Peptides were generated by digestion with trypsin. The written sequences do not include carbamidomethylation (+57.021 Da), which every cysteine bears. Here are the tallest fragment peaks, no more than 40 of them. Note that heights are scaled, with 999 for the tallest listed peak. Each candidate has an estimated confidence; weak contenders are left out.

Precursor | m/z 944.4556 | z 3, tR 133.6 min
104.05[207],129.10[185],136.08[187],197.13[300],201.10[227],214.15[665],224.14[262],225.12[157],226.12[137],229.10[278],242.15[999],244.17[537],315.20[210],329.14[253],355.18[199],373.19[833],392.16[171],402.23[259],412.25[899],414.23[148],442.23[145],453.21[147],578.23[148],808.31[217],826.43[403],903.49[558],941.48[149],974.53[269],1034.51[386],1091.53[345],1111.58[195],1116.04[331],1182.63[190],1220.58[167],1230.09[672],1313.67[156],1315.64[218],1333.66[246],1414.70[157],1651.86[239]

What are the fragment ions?
- imm. M, 104.05
- y1-H2O, 129.10
- imm. Y, 136.08
- internal-MP-CO, 201.10
- a2, 214.15
- b2-H2O, 224.14
- b2-NH3, 225.12
- internal-PQ, 226.12
- internal-MP, 229.10
- b2, 242.15
- y2, 244.17
- y3, 315.20
- b3-H2O, 355.18
- b3, 373.19
- internal-PMY, 392.16
- y4, 402.23
- b4-NH3, 453.21
- internal-PMYGE, 578.23
- y15^2+, 826.43
- y8, 903.49
- y17^2+, 941.48
- y9, 974.53
- y19^2+, 1034.51
- y10, 1111.58
- y20^2+, 1116.04
- y11, 1182.63
- y22^2+, 1230.09
- y12, 1313.67
- y15, 1651.86

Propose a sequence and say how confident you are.
1. QLMPMYGETEPQLMAHAPQYISAPK | very high

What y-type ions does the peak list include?
y2, y3, y4, y8, y9, y10, y11, y12, y15, y17, y19, y20 and y22.

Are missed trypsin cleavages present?
Zero.

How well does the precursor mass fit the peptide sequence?
Error in ppm: -1.5 (calculated m/z 944.4570).